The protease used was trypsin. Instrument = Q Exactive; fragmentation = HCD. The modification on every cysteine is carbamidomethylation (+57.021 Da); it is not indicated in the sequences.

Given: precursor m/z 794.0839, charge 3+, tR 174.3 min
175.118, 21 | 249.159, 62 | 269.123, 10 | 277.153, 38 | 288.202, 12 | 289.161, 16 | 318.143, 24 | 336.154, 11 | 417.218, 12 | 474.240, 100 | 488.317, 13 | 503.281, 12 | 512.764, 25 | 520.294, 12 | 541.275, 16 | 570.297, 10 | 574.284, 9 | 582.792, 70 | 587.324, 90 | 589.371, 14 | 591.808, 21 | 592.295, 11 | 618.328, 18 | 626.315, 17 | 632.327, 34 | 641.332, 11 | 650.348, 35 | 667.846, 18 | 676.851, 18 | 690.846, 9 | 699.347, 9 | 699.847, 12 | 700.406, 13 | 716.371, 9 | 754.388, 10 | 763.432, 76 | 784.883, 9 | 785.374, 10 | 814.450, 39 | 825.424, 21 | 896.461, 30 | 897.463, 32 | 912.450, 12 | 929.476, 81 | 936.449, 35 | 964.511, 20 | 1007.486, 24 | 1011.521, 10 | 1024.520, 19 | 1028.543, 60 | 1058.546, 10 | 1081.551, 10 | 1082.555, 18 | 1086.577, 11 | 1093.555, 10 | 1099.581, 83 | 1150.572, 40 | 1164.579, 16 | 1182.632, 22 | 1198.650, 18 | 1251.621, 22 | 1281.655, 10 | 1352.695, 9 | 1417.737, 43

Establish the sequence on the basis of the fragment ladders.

Precursor (3+) at m/z 794.0839: neutral mass 2379.230 Da.

y series, read from the C-terminus, beginning at water plus a proton (19.018):
y1 175.118: +156.100 = R
y2 289.161: +114.043 = N
y3 417.218: +128.057 = Q
y4 474.240: +57.022 = G
y5 587.324: +113.084 = L/I
y6 700.406: +113.082 = L/I
y7 814.450: +114.044 = N
y8 929.476: +115.026 = D
y9 1028.543: +99.067 = V
y10 1099.581: +71.038 = A
y11 1198.650: +99.069 = V
Beyond the last y ion, up to the whole peptide (MH+): 1181.59 = a gap, left open

b ladder from the N-terminus, baseline proton = 1.007:
b ion 754.388: +753.381 = a gap, left open
b ion 825.424: +71.036 = A
b ion 896.461: +71.037 = A
b ion 1024.520: +128.059 = Q
b ion 1081.551: +57.031 = G
b ion 1281.655: +200.104 = a gap that could be L/I + S, or T + V
b ion 1352.695: +71.040 = A

Across the two ladders, b 1081.551 to the complement of y 1198.650: 101.04 = T

Together the steps give [gap 753.381]AAQGTVAVDNLLGQNR, with each open stretch written as its mass. Read L as L or I.

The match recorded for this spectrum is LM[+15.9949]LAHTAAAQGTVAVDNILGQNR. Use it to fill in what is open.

LM[+15.9949]LAHTA accounts for the 753.381 gap (calc. 753.384).
Its calculated mass is 2379.233 Da, and the precursor gives 2379.230.

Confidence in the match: 0.99
Ion assignments: 175.118: y_1; 289.161: y_2; 417.218: y_3; 474.240: y_4; 512.764: b_10++; 541.275: b_11++; 570.297: y_5-NH3; 582.792: b_12-H2O++; 587.324: y_5; 632.327: b_13-H2O++; 641.332: b_13++; 650.348: y_12++; 667.846: b_14-H2O++; 676.851: b_14++; 700.406: y_6; 754.388: b_7; 814.450: y_7; 825.424: b_8; 896.461: b_9; 897.463: b_18++; 912.450: y_8-NH3; 929.476: y_8; 1007.486: b_10-NH3; 1011.521: y_9-NH3; 1024.520: b_10; 1028.543: y_9; 1081.551: b_11; 1082.555: y_10-NH3; 1099.581: y_10; 1164.579: b_12-H2O; 1198.650: y_11; 1281.655: b_13; 1352.695: b_14
Another precursor seems to contribute: TSFTGEDM[+15.9949]LTTVLR [z=2] - 288.202: y_2; 336.154: b_3; 488.317: y_4; 964.511: y_8; 1093.555: y_9; 1150.572: y_10; 1251.621: y_11